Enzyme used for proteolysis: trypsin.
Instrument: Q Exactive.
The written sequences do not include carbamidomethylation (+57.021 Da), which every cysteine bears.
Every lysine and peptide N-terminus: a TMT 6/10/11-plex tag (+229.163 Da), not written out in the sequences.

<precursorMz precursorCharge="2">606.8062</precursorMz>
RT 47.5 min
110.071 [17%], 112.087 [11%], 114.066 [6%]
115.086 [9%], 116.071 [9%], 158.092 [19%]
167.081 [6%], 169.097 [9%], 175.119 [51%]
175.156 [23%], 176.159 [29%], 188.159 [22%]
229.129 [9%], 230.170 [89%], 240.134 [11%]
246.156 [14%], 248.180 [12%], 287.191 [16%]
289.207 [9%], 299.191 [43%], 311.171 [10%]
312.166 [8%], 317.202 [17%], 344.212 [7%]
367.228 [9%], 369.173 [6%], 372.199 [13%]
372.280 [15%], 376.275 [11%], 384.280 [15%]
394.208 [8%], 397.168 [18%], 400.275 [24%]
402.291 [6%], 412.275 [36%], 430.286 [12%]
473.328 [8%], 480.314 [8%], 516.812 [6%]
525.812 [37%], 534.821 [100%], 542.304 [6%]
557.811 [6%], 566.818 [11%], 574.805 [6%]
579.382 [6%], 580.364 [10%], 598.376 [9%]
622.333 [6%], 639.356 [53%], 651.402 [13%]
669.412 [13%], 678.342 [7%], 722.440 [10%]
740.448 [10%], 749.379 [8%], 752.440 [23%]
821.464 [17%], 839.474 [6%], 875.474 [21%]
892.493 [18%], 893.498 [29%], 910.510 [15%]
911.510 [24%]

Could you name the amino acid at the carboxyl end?
R = arginine.

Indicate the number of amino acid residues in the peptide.
Residue count: 9.

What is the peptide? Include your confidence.
S(ph)LPAAAM(ox)AR
Assignment confidence: 99%

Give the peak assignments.
Imm-R-17 (112.087), y1-17 (158.092), y1 (175.119), y2-17 (229.129), whole tag (230.170), y2 (246.156), a1 (369.173), b1 (397.168), b2-98 (412.275), y6-64 (542.304), precursor-98^2+ (557.811), precursor-64^2+ (574.805), b4-98 (580.364), y7-64 (639.356), b5-98 (651.402), b4 (678.342), b6-98 (722.440), b5 (749.379), y8-64 (752.440)

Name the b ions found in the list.
b1, b4 and b5.